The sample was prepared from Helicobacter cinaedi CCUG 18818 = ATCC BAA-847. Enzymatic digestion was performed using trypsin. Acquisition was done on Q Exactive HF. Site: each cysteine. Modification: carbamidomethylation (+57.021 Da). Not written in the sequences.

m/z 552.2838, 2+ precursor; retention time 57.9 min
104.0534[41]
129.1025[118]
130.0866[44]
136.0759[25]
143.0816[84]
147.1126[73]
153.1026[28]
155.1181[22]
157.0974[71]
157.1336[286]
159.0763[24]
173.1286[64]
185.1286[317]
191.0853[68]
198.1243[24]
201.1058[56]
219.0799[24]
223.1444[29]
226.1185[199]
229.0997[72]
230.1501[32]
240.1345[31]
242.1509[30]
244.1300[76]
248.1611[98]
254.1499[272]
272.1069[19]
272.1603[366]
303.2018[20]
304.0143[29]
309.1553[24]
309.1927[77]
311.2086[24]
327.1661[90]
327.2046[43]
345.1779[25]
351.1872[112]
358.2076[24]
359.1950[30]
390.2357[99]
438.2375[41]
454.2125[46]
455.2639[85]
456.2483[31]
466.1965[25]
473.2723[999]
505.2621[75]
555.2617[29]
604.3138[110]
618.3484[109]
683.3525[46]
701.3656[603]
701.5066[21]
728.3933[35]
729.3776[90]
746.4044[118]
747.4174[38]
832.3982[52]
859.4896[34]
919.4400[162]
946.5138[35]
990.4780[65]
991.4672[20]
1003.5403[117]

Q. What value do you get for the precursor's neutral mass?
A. Taking the proton mass 1.00728 off the m/z and then multiplying by 2 gives 1102.553 Da.

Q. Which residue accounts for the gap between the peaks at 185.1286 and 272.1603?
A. The residue mass of serine (S) is 87.0320, which matches the gap of 87.0317.

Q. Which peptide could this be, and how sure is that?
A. LASMPMPQTK - 99%

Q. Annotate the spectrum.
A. 473.2723 y4; 701.3656 y6; 272.1603 b3; 185.1286 b2; 157.1336 a2; 254.1499 b3-H2O; 226.1185 internal PQ; 919.4400 y8; 129.1025 y1-H2O; 351.1872 y6^2+; 604.3138 y5; 248.1611 y2; 327.1661 internal PQT; 455.2639 y4-H2O; 147.1126 y1; 229.0997 internal MP; 191.0853 internal SM-CO; 990.4780 y9; 201.1058 internal MP-CO; 832.3982 y7; 454.2125 internal PMPQ; 683.3525 y6-H2O; 130.0866 y1-NH3; 104.0534 imm M; 230.1501 y2-H2O; 456.2483 y4-NH3; 359.1950 y3-NH3; 555.2617 internal PMPQT; 198.1243 internal PQ-CO; 309.1553 internal PQT-H2O; 159.0763 internal AS; 358.2076 y3-H2O; 219.0799 internal SM

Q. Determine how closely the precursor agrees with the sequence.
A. The calculated m/z comes out at 552.2830, for an error of +1.4 ppm.